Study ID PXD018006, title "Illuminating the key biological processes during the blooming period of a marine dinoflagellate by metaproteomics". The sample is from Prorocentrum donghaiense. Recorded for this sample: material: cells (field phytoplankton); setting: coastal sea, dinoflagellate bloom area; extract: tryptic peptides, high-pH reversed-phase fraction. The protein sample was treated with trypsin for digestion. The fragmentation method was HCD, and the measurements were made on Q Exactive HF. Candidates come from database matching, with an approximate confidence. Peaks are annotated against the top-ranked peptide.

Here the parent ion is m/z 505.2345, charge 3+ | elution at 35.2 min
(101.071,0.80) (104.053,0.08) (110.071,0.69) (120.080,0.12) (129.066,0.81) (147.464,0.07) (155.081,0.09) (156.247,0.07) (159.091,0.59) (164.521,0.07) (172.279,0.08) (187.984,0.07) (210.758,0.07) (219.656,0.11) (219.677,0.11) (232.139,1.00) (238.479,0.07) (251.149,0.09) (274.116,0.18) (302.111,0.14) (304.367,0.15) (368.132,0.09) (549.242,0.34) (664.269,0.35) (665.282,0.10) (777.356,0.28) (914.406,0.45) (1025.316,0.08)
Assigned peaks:
101.071  a2
104.053  imm(M)
110.071  imm(H)
129.066  b2
159.091  imm(W)
232.139  y2
251.149  int(HI)
274.116  int(DW-CO)
302.111  int(DW)
549.242  y5
664.269  y6
777.356  y7
914.406  y8
Best candidate: AGADWVHIDAMDGR [good, 90%]
Theoretical neutral mass: 1512.6780 Da
Precursor error: +2.4 ppm
Explained intensity: 81%
Backbone bonds with an ion: 6 of 13
Observed mass: 1512.682 Da
Order taken from the database: A1-G2, A3-V6, A10-D12, G13-R14